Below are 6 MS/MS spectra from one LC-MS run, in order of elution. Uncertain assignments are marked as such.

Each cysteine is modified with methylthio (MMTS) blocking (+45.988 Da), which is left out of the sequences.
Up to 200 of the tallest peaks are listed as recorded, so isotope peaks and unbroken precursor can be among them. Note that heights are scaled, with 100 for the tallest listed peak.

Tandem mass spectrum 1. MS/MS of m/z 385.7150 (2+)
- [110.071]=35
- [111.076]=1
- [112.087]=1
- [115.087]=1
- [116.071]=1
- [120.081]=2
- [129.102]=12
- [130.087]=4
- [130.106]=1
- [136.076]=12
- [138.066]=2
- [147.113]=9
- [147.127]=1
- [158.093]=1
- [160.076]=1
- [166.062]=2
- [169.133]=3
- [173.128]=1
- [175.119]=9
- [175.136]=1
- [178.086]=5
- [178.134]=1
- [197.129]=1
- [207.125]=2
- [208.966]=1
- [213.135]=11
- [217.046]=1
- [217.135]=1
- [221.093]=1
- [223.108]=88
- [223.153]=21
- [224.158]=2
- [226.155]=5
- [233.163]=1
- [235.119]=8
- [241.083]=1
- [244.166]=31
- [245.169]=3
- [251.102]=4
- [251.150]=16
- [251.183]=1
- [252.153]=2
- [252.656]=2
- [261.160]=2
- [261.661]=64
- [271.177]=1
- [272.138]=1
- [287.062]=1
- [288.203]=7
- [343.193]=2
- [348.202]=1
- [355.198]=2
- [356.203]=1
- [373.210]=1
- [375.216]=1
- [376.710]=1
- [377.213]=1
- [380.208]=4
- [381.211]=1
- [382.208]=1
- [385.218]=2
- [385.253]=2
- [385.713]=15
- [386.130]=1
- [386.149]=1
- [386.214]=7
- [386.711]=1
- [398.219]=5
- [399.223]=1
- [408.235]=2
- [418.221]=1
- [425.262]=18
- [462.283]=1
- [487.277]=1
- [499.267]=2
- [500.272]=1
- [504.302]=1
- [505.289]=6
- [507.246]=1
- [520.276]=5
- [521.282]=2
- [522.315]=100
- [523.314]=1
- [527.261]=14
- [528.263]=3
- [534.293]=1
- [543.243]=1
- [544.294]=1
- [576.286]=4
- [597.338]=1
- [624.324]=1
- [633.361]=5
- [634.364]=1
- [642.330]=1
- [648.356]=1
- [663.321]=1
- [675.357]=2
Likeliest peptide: none found
Measured neutral mass: 769.415 Da

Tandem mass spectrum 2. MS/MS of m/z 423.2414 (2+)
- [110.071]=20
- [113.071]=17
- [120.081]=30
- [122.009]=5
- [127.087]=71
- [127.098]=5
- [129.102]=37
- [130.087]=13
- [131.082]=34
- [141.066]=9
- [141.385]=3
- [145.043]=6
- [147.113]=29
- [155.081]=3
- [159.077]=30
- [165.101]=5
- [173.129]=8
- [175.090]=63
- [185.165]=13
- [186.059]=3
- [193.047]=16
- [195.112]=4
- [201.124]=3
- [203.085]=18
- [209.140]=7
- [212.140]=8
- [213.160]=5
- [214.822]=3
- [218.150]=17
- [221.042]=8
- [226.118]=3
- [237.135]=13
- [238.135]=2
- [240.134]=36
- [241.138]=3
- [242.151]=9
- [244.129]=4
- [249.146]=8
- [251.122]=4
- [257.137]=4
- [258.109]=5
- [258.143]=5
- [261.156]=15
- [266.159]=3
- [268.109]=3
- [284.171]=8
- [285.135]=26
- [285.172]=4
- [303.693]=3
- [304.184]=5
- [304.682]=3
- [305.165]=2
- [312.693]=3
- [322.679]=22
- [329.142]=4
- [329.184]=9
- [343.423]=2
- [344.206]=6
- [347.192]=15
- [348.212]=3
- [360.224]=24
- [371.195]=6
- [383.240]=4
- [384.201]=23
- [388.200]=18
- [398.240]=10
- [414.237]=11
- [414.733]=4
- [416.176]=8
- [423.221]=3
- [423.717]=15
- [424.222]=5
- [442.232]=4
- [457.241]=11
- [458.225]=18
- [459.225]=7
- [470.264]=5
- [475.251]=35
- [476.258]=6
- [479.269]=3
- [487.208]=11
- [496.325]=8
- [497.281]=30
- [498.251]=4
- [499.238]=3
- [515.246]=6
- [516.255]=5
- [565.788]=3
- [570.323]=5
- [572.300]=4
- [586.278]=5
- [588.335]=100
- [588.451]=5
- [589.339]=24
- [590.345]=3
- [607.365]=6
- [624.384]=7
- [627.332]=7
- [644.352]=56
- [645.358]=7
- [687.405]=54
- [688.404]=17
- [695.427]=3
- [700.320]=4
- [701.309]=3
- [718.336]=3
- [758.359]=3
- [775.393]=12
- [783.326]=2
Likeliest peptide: GTVLQEAK
Confidence in the match: 0.95
Lower-ranked matches: none
Bonds covered: 6 of 7; Organism: Rattus norvegicus; Measured neutral mass: 844.468 Da; Residues the ladder does not order: G1-T2
Assigned peaks: 129.10 -> y1-18; 130.09 -> y1-17; 131.08 -> a2; 141.07 -> b2-18; 147.11 -> y1; 159.08 -> b2; 201.12 -> y2-17; 218.15 -> y2; 240.13 -> b3-18; 241.14 -> b3-18+i; 258.14 -> b3; 329.18 -> y3-18; 344.21 -> y6^2; 347.19 -> y3; 371.20 -> internal LQE; 414.24 -> parent-18^2; 414.73 -> parent-17^2; 442.23 -> internal LQEA; 457.24 -> y4-18; 458.23 -> y4-17; 459.23 -> y4-17+i; 470.26 -> internal VLQE; 475.25 -> y4; 476.26 -> y4+i; 570.32 -> y5-18; 588.34 -> y5; 589.34 -> y5+i; 590.35 -> y5+2i; 687.41 -> y6; 688.40 -> y6+i

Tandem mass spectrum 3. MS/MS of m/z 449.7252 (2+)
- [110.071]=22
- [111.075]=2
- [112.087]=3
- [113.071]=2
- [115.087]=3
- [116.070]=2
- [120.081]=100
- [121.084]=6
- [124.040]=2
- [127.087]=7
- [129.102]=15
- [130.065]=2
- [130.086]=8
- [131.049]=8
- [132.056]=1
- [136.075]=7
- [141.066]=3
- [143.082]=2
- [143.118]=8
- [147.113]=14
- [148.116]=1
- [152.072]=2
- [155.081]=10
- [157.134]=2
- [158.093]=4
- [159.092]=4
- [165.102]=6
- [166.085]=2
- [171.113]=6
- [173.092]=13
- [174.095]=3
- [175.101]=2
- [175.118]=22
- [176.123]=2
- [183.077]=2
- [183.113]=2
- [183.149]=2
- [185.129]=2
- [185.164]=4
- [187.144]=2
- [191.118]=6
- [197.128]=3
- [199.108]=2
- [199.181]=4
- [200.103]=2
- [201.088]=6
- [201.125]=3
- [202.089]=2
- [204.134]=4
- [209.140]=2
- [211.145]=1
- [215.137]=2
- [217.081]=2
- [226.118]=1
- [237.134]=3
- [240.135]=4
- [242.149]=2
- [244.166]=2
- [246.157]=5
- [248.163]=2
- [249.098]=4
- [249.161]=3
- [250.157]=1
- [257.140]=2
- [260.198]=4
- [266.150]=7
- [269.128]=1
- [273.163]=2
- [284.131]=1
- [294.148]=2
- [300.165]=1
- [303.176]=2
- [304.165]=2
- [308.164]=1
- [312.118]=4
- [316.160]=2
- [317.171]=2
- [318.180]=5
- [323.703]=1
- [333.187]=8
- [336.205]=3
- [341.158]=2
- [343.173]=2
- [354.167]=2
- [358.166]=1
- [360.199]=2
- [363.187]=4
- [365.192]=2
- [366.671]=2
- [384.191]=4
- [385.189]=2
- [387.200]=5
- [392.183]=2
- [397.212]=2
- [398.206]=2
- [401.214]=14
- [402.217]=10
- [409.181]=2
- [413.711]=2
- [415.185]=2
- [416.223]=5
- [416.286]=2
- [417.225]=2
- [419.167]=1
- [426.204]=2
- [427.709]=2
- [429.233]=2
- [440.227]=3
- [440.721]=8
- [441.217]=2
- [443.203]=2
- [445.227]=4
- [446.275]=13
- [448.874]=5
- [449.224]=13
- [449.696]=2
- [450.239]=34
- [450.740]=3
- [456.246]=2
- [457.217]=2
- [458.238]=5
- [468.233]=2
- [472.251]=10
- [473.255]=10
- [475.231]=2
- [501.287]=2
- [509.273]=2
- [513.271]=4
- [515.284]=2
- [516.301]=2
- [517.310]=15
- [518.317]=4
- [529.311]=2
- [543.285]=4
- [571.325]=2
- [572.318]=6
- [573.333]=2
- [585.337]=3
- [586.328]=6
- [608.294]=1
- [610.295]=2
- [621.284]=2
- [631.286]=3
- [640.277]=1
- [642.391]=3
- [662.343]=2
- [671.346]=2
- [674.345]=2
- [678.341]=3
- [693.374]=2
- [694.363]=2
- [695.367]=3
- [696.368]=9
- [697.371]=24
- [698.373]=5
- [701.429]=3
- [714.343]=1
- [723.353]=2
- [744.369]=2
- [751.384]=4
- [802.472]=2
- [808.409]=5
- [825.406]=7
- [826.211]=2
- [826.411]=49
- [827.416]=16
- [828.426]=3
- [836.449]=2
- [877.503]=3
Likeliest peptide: unassigned
Measured neutral mass: 897.436 Da

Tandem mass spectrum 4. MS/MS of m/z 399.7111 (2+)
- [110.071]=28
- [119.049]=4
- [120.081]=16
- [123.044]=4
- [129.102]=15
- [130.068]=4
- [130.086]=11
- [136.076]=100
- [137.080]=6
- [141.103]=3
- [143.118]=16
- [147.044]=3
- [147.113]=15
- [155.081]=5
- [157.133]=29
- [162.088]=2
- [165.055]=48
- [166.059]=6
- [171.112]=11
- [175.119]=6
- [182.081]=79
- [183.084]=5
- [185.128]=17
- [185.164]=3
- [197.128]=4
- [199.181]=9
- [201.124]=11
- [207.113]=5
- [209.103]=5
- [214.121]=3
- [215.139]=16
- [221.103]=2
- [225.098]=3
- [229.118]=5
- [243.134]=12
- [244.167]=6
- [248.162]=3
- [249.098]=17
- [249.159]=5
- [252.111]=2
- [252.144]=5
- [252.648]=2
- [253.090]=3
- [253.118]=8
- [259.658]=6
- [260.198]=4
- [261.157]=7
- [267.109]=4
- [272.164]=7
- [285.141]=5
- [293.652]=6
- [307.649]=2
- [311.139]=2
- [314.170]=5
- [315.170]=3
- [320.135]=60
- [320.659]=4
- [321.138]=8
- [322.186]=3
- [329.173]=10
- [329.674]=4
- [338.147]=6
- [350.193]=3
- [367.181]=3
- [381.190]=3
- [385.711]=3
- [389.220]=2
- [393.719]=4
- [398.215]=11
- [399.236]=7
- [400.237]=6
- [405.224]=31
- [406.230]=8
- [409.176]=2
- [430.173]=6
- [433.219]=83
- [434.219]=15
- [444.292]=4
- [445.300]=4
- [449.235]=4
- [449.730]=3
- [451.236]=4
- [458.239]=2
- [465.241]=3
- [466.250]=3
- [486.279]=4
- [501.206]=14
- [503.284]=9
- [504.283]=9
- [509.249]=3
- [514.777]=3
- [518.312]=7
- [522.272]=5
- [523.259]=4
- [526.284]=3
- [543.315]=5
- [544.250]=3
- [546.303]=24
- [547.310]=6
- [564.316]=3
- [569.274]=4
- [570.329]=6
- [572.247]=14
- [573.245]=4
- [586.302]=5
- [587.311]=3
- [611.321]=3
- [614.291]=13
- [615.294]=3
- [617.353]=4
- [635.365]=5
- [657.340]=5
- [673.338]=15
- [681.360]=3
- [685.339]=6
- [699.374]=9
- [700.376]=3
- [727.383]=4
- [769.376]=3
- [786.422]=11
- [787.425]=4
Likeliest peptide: AIESHNK
Confidence in the match: 0.50
Lower-ranked matches: anything else (0.50)
Measured neutral mass: 797.408 Da
Assigned peaks: 110.07 -> imm(H); 129.10 -> y1-18; 130.09 -> y1-17; 147.11 -> y1; 157.13 -> a2; 185.13 -> b2; 261.16 -> y2; 307.65 -> y5^2; 314.17 -> b3; 381.19 -> y3-17; 614.29 -> y5; 615.29 -> y5+i; 727.38 -> y6

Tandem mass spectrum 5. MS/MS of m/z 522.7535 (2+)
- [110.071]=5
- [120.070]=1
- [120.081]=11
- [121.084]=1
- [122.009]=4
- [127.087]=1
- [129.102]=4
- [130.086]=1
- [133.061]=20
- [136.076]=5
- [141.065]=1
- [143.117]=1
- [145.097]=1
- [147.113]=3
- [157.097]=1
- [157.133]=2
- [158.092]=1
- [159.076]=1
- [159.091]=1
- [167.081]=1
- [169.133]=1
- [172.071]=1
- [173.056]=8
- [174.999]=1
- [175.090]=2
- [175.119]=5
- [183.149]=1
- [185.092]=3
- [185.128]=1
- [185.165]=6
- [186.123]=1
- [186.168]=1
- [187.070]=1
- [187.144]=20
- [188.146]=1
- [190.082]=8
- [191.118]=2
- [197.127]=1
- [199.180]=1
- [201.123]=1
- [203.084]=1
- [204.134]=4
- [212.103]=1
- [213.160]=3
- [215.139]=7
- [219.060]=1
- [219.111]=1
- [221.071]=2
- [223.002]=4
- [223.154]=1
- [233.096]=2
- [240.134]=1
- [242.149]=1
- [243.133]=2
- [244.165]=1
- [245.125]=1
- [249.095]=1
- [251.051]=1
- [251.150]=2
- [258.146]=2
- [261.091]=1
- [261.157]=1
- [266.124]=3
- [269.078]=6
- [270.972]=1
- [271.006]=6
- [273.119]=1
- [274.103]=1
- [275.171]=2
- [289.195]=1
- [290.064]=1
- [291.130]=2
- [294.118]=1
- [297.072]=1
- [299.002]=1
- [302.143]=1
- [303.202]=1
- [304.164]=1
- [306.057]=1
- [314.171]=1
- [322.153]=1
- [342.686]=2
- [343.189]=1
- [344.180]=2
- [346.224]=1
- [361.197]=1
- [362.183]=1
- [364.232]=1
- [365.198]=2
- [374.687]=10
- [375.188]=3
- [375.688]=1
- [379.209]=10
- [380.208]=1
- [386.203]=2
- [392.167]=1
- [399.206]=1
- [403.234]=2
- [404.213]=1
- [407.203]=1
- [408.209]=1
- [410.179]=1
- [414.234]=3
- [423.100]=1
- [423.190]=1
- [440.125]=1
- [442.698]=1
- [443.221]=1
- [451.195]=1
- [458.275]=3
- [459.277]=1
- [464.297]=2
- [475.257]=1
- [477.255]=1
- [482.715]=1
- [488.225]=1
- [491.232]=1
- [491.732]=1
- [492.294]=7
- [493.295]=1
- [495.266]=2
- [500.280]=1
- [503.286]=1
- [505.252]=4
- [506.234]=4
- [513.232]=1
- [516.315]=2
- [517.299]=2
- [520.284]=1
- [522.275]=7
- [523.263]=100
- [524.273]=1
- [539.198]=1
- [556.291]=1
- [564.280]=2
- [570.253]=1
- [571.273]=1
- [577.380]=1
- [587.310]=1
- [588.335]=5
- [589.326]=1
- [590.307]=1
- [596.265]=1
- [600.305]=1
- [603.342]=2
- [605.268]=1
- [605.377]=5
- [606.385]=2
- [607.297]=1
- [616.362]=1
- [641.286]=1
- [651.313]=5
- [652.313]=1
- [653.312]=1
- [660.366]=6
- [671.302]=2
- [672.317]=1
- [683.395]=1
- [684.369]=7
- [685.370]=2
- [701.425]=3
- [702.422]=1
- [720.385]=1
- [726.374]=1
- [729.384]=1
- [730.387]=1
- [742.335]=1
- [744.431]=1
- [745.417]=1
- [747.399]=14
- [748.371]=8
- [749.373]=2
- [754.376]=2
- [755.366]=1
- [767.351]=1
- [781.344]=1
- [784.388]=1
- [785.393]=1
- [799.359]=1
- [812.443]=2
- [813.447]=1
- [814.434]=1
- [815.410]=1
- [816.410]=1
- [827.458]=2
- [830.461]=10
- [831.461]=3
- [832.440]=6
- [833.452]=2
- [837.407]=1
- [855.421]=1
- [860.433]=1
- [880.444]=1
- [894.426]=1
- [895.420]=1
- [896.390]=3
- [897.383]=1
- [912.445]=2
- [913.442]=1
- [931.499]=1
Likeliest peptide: LQHCLQEK
Confidence in the match: 0.30
Lower-ranked matches: anything else (0.70)
Measured neutral mass: 1043.492 Da
Assigned peaks: 110.07 -> imm(H); 129.10 -> y1-18; 130.09 -> y1-17; 147.11 -> y1; 242.15 -> b2; 258.15 -> y2-18; 361.20 -> b3-18; 362.18 -> b3-17; 379.21 -> b3; 380.21 -> b3+i; 386.20 -> y3-18; 404.21 -> y3; 500.28 -> y4-17; 517.30 -> y4; 641.29 -> b5
Further peaks fit a co-eluting peptide: CCSGSLVER/2 at m/z 523.20, with 175.12 -> y1; 299.00 -> b2; 304.16 -> y2; 516.32 -> y4; 603.34 -> y5; 660.37 -> y6; 747.40 -> y7; 896.39 -> y8

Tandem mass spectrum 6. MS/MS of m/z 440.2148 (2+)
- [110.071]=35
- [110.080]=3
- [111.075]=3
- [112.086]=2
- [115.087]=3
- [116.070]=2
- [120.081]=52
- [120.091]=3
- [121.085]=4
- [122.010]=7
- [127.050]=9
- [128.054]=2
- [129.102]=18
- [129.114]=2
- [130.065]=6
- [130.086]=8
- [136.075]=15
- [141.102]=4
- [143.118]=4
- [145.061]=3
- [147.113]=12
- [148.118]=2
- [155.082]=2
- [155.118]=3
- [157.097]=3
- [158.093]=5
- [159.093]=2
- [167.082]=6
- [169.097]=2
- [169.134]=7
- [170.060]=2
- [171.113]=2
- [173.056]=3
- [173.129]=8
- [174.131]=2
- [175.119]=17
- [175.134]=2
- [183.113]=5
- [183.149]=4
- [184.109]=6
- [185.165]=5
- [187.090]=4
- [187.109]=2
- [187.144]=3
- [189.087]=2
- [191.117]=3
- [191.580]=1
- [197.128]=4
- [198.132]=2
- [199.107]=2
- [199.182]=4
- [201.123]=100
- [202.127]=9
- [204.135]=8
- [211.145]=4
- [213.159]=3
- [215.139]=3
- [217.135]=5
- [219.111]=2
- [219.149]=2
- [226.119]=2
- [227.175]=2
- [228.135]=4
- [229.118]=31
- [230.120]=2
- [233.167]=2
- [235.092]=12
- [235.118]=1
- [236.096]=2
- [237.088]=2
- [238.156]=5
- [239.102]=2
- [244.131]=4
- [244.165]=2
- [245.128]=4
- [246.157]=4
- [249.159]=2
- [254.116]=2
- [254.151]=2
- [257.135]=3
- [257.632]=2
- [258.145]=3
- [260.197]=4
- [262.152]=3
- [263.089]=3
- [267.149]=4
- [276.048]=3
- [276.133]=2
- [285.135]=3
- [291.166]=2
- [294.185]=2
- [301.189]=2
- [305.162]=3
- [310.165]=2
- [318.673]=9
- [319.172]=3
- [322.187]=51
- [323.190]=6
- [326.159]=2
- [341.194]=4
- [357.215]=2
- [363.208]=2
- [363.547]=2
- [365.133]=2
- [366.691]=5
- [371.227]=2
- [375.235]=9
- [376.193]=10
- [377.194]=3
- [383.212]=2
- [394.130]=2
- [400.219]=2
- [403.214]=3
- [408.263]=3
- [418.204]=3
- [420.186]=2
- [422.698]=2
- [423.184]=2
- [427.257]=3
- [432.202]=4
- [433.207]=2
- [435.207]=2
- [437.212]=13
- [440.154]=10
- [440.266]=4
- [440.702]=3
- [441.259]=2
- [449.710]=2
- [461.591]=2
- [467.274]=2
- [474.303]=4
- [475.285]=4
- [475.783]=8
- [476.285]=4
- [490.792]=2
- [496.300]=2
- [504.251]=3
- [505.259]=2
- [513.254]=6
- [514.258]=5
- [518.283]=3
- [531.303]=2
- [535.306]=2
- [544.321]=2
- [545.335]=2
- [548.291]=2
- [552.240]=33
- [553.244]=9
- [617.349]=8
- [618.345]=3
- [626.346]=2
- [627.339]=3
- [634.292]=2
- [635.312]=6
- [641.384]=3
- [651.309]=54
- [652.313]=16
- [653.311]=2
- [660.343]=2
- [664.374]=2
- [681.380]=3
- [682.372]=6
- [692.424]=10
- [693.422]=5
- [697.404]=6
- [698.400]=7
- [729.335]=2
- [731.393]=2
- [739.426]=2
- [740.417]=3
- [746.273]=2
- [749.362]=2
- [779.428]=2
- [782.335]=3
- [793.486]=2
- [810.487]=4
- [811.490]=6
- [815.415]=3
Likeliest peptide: DLVDDFR
Confidence in the match: 0.80
Lower-ranked matches: anything else (0.20)
Measured neutral mass: 878.415 Da
Assigned peaks: 112.09 -> imm(R-17); 120.08 -> imm(F); 121.09 -> imm(F)+i; 129.11 -> imm(R); 158.09 -> y1-17; 175.12 -> y1; 185.17 -> internal LV-28; 201.12 -> a2; 202.13 -> a2+i; 213.16 -> internal LV; 229.12 -> b2; 230.12 -> b2+i; 305.16 -> y2-17; 322.19 -> y2; 323.19 -> y2+i; 326.16 -> y5^2; 420.19 -> y3-17; 437.21 -> y3; 552.24 -> y4; 553.24 -> y4+i; 651.31 -> y5; 652.31 -> y5+i; 653.31 -> y5+2i

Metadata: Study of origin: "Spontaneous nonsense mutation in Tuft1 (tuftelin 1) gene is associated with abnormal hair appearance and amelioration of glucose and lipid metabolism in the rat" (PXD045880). Organism(s): Rattus norvegicus. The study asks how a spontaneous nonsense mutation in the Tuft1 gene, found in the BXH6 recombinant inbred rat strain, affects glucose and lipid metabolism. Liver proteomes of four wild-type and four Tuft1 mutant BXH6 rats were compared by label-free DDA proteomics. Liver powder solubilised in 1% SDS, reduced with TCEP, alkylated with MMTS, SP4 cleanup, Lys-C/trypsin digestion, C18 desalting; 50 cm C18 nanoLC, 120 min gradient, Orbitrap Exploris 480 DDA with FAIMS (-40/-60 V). Recorded for this sample: strain: BXH6 recombinant inbred; material: liver; genotype: Tuft1 nonsense mutant. Peptides were produced with trypsin as the protease. Setup: Orbitrap Exploris 480, HCD.